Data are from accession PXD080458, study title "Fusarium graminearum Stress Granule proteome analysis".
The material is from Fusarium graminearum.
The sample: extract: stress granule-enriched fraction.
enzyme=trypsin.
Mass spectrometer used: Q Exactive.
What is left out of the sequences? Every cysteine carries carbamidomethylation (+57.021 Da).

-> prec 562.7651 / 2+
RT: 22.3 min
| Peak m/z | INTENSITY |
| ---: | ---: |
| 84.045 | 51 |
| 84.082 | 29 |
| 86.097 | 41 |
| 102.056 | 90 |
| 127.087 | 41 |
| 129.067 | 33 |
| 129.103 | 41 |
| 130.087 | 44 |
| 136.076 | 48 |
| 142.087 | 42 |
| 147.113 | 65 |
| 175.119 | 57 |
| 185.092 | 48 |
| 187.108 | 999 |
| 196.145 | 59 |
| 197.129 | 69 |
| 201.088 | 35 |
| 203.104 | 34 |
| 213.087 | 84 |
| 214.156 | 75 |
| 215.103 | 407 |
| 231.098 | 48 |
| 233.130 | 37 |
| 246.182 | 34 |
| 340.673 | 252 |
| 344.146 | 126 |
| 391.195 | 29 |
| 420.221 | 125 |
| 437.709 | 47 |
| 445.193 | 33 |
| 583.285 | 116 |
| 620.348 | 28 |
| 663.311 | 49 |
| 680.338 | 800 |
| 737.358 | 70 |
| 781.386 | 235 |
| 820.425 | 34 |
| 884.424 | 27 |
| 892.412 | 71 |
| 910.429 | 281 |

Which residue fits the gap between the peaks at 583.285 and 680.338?
Subtraction gives 97.053, which matches the residue mass of proline (P) (97.053).

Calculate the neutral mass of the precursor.
In daltons, 1123.516, from (m/z − 1.00728) × 2.

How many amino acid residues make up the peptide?
10 residues long.

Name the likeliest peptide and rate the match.
DVETPYGSTR
Confidence: 99%

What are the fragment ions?
175.119: y1
420.221: y4
583.285: y5
680.338: y6
340.673: y6(2+)
781.386: y7
391.195: y7(2+)
910.429: y8
215.103: b2
344.146: b3
445.193: b4
663.311: y6-17
892.412: y8-18
187.108: a2
203.104: internal ET-28
213.087: internal ET-18
231.098: internal ET
84.045: imm. E-18
102.056: imm. E
136.076: imm. Y

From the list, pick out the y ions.
y1, y4, y5, y6, y7 and y8.